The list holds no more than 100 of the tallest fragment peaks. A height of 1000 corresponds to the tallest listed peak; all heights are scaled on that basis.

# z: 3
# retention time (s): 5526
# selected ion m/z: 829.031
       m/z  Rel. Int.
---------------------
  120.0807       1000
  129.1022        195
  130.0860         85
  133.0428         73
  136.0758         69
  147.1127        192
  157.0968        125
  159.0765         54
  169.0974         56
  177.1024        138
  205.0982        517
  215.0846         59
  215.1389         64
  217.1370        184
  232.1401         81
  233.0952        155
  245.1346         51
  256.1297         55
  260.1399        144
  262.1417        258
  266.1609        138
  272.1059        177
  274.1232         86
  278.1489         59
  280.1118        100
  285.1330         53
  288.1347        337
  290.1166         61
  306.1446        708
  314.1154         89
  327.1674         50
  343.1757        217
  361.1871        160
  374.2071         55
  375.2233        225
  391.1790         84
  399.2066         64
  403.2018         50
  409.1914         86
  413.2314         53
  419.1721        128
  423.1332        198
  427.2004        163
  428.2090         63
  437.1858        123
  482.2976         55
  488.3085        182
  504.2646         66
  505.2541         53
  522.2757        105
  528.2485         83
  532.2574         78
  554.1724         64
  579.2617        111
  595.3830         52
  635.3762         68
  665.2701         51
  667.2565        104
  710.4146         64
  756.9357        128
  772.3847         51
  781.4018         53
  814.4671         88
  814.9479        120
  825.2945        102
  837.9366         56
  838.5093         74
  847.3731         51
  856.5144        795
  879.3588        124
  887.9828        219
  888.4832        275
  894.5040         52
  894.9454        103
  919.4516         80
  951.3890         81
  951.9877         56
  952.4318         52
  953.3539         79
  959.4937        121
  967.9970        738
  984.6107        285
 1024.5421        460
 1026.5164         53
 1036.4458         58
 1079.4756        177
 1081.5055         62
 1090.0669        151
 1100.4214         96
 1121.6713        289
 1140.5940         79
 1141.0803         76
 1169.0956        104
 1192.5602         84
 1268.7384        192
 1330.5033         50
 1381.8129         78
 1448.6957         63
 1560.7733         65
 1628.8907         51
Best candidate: C[Pyro-carbamidomethyl]AVITSIPASATTEFQC[Carbamidomethyl]NGM[Oxidation]DGR
Certainty: 40%
Alternatives: nothing close
Neutral mass: 2484.071 Da
Peak annotations: 232.1401 -> y2, 665.2701 -> y6, 825.2945 -> y7, 953.3539 -> y8, 1100.4214 -> y9, 1330.5033 -> y11, 879.3588 -> y16²⁺, 314.1154 -> b3, 427.2004 -> b4, 528.2485 -> b5, 409.1914 -> b4-H2O, 399.2066 -> a4, 120.0807 -> imm. F, 133.0428 -> imm. C(cam)

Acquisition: In terms of species, the sample is from Dicentrarchus labrax. The sample: material: blood serum. The enzyme used for digestion was trypsin. Instrument for these spectra: Orbitrap Exploris 480.